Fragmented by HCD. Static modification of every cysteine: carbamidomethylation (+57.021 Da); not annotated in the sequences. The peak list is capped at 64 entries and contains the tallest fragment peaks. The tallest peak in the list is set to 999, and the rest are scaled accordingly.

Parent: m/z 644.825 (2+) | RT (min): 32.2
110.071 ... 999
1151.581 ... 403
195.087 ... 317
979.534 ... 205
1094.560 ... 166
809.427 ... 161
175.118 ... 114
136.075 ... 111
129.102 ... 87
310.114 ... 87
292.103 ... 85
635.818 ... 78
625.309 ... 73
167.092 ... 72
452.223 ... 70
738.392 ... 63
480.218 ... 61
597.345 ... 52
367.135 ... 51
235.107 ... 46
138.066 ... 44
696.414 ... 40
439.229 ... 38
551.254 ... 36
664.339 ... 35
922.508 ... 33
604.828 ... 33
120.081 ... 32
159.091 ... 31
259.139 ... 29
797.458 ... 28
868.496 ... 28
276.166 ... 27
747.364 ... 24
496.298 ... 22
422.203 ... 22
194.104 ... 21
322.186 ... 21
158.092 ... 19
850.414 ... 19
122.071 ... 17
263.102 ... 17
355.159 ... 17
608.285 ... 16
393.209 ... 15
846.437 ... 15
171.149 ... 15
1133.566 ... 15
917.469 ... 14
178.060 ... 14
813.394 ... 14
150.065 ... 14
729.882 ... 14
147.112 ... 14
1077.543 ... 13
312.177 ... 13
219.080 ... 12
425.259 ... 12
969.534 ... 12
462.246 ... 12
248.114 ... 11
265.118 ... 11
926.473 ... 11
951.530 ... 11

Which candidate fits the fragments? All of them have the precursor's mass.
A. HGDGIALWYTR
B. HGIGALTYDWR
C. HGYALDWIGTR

Answer: A
Matched b and y ions by option: 17 for A, 4 for B and 6 for C.

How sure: 99%
Identified fragments: 175.12 = y1, 276.17 = y2, 439.23 = y3, 625.31 = y4, 738.39 = y5, 809.43 = y6, 922.51 = y7, 979.53 = y8, 1094.56 = y9, 1151.58 = y10, 195.09 = b2, 310.11 = b3, 367.14 = b4, 480.22 = b5, 551.25 = b6, 664.34 = b7, 850.41 = b8, 158.09 = y1-NH3, 259.14 = y2-NH3, 422.20 = y3-NH3, 608.29 = y4-NH3, 1077.54 = y9-NH3, 1133.57 = y10-H2O, 292.10 = b3-H2O, 167.09 = a2, 452.22 = a5, 635.82 = precursor-H2O++, 265.12 = internal-YT, 110.07 = imm(H), 136.08 = imm(Y), 159.09 = imm(W)